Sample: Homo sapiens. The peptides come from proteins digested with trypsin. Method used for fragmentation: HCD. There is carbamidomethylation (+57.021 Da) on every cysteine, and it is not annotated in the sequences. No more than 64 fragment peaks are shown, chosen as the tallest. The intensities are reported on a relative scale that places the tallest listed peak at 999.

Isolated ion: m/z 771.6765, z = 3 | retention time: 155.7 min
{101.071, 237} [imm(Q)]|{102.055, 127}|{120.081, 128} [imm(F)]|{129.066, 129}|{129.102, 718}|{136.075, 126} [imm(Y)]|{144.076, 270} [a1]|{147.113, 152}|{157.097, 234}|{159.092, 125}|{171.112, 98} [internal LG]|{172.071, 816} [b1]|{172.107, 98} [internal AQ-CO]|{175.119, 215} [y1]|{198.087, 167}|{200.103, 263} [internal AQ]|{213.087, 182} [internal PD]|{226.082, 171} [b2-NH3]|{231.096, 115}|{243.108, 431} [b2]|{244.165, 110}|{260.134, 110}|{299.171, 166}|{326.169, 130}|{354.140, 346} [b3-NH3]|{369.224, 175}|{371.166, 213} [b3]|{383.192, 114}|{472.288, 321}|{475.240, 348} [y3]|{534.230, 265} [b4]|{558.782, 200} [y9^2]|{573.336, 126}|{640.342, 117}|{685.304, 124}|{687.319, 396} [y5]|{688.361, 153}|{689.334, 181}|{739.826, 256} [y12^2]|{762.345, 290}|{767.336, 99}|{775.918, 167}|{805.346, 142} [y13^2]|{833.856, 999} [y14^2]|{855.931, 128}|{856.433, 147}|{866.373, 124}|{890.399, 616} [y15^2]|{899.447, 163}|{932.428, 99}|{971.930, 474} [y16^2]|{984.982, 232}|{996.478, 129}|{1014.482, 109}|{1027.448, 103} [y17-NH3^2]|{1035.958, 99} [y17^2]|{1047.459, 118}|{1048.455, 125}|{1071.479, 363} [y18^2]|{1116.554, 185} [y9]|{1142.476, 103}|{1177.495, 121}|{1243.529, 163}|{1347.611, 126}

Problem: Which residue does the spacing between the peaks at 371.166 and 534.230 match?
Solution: The spacing of 163.064 matches tyrosine (Y), whose residue mass is 163.063.

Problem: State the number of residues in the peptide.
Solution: A total of 19 residues.

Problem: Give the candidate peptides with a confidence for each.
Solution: (carb)-QAQYLGMSCDGPFKPDHYR (0.99)

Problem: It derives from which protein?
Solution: Adenosylhomocysteinase (AHCY, P23526), residues 413 to 431.

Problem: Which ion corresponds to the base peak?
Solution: The signal at m/z 833.856 is annotated y14^2: the last 14 residues (GMSCDGPFKPDHYR), charge 2+.